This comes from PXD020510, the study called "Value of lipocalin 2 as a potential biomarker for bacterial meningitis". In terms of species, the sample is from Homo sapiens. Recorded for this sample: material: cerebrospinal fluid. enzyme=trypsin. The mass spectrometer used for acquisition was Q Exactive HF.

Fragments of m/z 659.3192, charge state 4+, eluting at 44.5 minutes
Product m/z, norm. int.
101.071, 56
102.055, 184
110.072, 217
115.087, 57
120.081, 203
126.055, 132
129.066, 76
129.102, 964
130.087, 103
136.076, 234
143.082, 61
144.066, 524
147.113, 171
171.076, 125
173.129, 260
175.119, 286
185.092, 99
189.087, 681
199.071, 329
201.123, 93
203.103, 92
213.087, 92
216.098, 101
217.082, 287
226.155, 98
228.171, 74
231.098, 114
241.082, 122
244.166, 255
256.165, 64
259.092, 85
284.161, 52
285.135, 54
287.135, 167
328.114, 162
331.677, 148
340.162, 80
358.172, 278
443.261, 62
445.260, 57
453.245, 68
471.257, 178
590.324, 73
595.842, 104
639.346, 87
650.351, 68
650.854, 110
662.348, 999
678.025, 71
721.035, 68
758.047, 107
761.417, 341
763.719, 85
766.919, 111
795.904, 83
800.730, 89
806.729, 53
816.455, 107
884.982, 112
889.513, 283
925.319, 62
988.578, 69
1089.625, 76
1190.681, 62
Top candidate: DTEEEDFHVDQVTTVKVPMMKR - secure
Molecular formula: C112H180N30O39S2
Monoisotopic mass: 2633.2465 Da
Mass error: +0.4 ppm
Matched intensity: 58%
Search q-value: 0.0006
Protein: Alpha-1-antitrypsin (SERPINA1, P01009)
Observed mass: 2633.248 Da
Peak identities:
| m/z | ion |
|---|---|
| 662.348 | y5 |
| 189.087 | a2 |
| 761.417 | y6 |
| 199.071 | b2-H2O |
| 217.082 | b2 |
| 175.119 | y1 |
| 889.513 | y7 |
| 173.129 | internal VT-CO |
| 110.072 | immonium H |
| 120.081 | immonium F |
| 102.055 | immonium E |
| 328.114 | b3-H2O |
| 331.677 | y5 2+ |
| 241.082 | internal EE-H2O |
| 231.098 | internal TE |
| 884.982 | y15 2+ |
| 766.919 | y13 2+ |
| 816.455 | y14 2+ |
| 595.842 | y10 2+ |
| 185.092 | internal TT-H2O |
| 201.123 | internal VT |
| 203.103 | internal TT |
| 213.087 | internal TE-H2O |
| 639.346 | y16 3+ |
| 259.092 | internal EE |
| 763.719 | y19 3+ |
| 1089.625 | y9 |
| 228.171 | internal VK |
| 590.324 | y15 3+ |
| 988.578 | y8 |
| 1190.681 | y10 |
| 445.260 | y7 2+ |
| 101.071 | immonium Q |
| 285.135 | internal FH |
| 806.729 | y20 3+ |